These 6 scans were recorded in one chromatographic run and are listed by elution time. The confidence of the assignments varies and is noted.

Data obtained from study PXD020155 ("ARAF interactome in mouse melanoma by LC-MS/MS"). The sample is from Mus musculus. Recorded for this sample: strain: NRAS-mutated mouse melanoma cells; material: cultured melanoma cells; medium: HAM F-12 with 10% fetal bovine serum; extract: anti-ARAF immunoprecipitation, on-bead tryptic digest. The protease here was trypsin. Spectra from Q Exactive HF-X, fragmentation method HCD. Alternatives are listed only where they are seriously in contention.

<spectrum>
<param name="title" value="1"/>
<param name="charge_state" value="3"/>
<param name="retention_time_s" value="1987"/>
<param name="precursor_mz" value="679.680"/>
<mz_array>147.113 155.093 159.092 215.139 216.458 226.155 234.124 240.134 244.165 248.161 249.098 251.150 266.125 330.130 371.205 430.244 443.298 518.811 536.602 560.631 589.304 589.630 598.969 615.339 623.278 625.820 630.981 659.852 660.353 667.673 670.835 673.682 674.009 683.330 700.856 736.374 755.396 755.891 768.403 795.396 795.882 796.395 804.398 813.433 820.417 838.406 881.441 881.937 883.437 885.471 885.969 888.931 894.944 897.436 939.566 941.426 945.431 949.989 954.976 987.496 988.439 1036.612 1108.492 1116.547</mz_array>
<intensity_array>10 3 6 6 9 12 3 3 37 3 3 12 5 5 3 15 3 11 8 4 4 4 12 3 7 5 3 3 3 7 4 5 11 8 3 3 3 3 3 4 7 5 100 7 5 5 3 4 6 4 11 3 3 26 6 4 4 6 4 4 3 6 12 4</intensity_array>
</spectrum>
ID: IEDRGNLRNIHSSDWPK (0.90)
Bond coverage: 6 of 16
Ion assignments: 804.40 b14^2+, 244.17 y2, 897.44 b15^2+, 430.24 y3, 598.97 y15^3+, 251.15 internal IH, 226.16 y2-H2O, 674.01 precursor-NH3^3+, 147.11 y1, 795.88 b14-NH3^2+, 159.09 immonium W, 215.14 a2, 673.68 precursor-H2O^3+, 795.40 b14-H2O^2+, 560.63 y14^3+, 888.93 b15-NH3^2+, 660.35 b11^2+ iso1, 659.85 b11^2+

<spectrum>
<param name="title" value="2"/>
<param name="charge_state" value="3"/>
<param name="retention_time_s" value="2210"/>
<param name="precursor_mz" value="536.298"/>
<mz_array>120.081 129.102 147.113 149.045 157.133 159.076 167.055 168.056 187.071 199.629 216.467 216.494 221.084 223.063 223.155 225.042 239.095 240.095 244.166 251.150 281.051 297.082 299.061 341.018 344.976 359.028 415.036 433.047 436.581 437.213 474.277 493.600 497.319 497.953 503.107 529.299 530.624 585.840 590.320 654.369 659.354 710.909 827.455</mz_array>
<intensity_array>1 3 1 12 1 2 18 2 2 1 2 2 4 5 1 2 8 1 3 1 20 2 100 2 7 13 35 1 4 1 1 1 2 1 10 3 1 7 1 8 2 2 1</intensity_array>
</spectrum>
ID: DALHLGFAREPRPK (0.90)
Bond coverage: 8 of 13
Ion assignments: 654.37 y11^2+, 585.84 y10^2+, 436.58 y11^3+, 529.30 y9^2+, 129.10 y1-H2O, 244.17 y2, 159.08 a2, 710.91 y12^2+, 497.32 y4, 187.07 b2, 147.11 y1, 120.08 immonium F, 474.28 y12^3+, 497.95 y13^3+, 530.62 precursor-NH3^3+, 437.21 b4

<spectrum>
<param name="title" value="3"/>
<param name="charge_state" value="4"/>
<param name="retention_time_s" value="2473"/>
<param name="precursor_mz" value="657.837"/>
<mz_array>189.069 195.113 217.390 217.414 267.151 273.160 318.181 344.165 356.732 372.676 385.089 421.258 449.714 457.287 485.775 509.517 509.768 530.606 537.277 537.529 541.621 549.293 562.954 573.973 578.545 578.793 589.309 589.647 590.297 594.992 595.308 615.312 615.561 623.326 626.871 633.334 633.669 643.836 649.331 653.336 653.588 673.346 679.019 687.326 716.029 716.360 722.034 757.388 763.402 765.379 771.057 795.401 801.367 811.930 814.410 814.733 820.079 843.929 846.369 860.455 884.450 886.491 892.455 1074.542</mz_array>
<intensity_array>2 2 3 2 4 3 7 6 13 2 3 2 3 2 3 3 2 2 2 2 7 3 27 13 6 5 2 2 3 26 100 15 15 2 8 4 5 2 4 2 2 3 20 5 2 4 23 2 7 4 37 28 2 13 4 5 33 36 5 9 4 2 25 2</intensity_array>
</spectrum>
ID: GLFFEHDLRGQTQEEEVRPKGR (0.99)
Bond coverage: 12 of 21
Ion assignments: 771.06 y19^3+, 820.08 y20^3+, 594.99 y15^3+, 722.03 y18^3+, 679.02 y17^3+, 615.56 y20^4+ iso1, 615.31 y20^4+, 356.73 y6^2+, 318.18 b3, 578.55 y19^4+, 633.67 y16^3+ iso1, 578.79 y19^4+ iso1, 765.38 b13^2+, 633.33 y16^3+, 485.78 y8^2+, 757.39 y13^2+, 653.59 precursor-NH3^4+, 421.26 y7^2+, 457.29 y4, 653.34 precursor-H2O^4+

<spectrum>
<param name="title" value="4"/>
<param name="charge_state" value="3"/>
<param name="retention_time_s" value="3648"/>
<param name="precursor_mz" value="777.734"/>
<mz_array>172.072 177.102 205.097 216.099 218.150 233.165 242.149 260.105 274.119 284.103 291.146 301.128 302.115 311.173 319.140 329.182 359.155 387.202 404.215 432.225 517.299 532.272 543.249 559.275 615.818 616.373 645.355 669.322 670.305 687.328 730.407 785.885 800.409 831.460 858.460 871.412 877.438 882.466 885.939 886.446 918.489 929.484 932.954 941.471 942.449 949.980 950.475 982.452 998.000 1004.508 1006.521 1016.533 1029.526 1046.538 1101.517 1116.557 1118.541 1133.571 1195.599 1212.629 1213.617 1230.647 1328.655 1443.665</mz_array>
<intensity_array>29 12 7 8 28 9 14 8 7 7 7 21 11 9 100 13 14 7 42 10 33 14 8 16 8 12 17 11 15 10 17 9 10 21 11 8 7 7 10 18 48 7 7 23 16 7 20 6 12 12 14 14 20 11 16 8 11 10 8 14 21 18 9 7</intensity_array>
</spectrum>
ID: not identified

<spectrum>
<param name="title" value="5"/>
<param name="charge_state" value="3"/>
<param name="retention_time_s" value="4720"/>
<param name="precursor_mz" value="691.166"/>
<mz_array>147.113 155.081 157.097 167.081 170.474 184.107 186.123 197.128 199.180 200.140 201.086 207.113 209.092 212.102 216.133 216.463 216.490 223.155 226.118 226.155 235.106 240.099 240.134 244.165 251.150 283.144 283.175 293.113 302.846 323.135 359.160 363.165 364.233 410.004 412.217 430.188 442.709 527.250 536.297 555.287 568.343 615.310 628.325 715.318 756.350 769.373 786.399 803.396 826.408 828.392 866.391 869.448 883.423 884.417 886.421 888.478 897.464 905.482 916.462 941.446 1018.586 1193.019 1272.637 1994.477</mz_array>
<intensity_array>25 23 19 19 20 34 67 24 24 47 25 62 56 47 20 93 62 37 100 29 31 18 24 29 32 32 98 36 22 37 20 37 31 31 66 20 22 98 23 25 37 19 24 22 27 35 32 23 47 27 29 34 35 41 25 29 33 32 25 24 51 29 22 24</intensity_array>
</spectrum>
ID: no reliable match

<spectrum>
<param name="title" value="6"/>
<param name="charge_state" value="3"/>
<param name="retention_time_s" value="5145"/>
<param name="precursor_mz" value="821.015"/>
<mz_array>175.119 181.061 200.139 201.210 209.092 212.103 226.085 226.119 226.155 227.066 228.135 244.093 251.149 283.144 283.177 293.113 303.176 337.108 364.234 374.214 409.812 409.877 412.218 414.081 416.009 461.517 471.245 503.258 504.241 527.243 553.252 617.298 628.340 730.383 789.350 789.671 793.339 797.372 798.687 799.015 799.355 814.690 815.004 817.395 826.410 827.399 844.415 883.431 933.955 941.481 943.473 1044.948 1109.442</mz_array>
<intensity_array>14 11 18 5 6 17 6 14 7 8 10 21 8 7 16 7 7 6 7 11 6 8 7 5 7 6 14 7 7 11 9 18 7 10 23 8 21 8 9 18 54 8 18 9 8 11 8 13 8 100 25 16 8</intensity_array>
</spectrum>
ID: unidentified